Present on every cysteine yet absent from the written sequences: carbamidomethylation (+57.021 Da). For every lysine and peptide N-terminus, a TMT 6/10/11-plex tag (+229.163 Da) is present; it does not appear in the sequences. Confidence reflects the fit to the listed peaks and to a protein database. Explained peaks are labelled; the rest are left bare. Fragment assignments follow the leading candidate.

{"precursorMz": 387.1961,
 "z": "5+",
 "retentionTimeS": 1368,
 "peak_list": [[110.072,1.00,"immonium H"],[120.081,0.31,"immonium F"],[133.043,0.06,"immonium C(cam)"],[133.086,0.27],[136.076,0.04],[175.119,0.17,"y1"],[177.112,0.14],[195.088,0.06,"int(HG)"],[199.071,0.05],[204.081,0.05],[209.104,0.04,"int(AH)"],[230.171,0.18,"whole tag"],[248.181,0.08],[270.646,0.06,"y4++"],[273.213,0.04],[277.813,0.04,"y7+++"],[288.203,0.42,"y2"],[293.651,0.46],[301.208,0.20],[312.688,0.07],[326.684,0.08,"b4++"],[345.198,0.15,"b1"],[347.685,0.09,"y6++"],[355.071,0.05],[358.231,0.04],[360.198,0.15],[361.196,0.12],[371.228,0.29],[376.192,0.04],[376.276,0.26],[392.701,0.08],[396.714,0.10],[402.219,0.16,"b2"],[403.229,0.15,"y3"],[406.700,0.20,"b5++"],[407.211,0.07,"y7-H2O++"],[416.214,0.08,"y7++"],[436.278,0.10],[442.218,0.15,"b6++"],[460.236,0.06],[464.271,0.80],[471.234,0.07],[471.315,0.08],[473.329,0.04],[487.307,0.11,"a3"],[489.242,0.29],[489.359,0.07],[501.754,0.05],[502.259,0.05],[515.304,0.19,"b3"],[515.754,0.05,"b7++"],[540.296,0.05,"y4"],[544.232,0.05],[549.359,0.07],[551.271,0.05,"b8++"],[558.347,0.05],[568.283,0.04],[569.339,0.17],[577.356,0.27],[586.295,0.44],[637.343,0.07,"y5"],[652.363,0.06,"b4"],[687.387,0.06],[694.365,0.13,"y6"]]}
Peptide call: N[+0.9840]GLHCAFAHGPHDLR, firm
PTMs: deamidation on N1; Formula: C81[13C]4H127N26[15N]O23S; Monoisotopic mass: 1930.9423 Da

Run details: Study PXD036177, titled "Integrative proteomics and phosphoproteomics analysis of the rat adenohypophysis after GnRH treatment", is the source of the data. Sample organism: Rattus norvegicus. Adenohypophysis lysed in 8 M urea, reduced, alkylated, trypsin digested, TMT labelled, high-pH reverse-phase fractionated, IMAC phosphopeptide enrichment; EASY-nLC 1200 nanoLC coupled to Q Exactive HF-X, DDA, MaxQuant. Sample conditions: material: adenohypophysis; multiplexed conditions: negative control and GnRH (gonadorelin) treated. Proteins were digested with trypsin. Fragmentation: HCD.